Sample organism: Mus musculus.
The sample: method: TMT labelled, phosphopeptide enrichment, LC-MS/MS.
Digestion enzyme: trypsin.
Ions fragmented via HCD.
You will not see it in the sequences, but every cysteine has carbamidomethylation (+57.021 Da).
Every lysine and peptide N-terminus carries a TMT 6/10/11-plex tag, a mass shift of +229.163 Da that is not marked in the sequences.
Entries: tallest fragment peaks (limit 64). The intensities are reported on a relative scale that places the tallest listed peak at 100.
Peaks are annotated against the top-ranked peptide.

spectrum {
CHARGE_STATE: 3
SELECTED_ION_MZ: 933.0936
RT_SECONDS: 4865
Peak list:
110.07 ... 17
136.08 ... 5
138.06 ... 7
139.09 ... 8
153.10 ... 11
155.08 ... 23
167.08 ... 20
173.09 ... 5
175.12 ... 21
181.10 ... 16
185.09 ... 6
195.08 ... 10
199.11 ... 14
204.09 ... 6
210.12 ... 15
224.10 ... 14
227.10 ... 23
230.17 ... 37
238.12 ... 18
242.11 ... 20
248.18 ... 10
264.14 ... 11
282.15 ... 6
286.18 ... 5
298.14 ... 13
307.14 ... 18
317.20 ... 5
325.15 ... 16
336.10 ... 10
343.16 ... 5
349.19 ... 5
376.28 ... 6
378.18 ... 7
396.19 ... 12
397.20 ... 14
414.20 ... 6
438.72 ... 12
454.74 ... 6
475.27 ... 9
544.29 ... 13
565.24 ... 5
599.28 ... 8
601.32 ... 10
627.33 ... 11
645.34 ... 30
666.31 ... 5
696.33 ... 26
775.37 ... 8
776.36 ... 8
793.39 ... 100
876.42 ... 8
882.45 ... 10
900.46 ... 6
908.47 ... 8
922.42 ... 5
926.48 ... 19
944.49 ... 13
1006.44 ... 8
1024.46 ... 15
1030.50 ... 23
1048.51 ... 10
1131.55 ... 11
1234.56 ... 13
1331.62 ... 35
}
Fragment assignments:
- y1, 175.12
- y3, 349.19
- y5, 599.28
- y6, 696.33
- y7, 793.39
- y7++, 397.20
- b1, 317.20
- b3, 475.27
- y7-H2O, 775.37
- y7-NH3, 776.36
- y8-H3PO4, 876.42
- y8-H3PO4++, 438.72
- y10-H3PO4, 1030.50
- y11-H3PO4, 1131.55
- b4-H2O, 544.29
- b5-H3PO4, 645.34
- b8-H3PO4, 944.49
- b8-H2O, 1024.46
- int(PGS-H2O), 224.10
- int(PGS), 242.11
- int(PPS-H2O), 264.14
- int(PPS), 282.15
- int(TAI), 286.18
- int(PGT(+79.97)), 336.10
- int(TPGS), 343.16
- int(PGSTA), 414.20
- imm Y, 136.08
- tag ion, 230.17
Plausible peptides: {"SGTST(+79.97)PTTPGSTAITPGT(+79.97)PPSYSSR": "40%", "SGTS(+79.97)TPTTPGSTAITPGT(+79.97)PPSYSSR": "25%", "SGTST(+79.97)PTTPGSTAIT(+79.97)PGTPPSYSSR": "10%", "SGTS(+79.97)TPTTPGSTAIT(+79.97)PGTPPSYSSR": "5%"}
The site of the modification is ambiguous.
Precursor neutral mass: 2796.259 Da